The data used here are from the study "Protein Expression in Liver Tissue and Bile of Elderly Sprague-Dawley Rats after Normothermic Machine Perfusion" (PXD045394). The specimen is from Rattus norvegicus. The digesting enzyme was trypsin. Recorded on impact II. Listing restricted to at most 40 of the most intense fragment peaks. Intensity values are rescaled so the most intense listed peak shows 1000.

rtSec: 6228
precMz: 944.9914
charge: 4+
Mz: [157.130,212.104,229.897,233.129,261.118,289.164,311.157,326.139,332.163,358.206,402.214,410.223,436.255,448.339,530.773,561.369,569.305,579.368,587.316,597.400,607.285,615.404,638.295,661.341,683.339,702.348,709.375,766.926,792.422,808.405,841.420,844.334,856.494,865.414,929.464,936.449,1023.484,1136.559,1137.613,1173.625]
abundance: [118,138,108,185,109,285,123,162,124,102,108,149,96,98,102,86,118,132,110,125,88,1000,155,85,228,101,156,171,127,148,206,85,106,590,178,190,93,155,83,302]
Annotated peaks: 289.164: y3 +GGR | 638.295: y6 +FSD | 808.405: y8 +GL | 865.414: y9 +G | 936.449: y10 +A | 1023.484: y11 +S | 1136.559: y12 +L | 709.375: b7 | 530.773: b10(2+) +HTL | 1173.625: b11 +I | 587.316: b11(2+) | 929.464: b9-H2O | 569.305: int PFLPN
Putative IDs:
1. [-17.0265]-QRLEAAGHTLIPFLPNNIPYALEVLSAGGLFSDGGR (90%)
Intensity explained: 38% | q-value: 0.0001 | From protein: Fatty-acid amide hydrolase 1 (Faah, P97612) | Residues: 351-386 | Taxon: Rattus norvegicus | Measured neutral mass: 3775.936 Da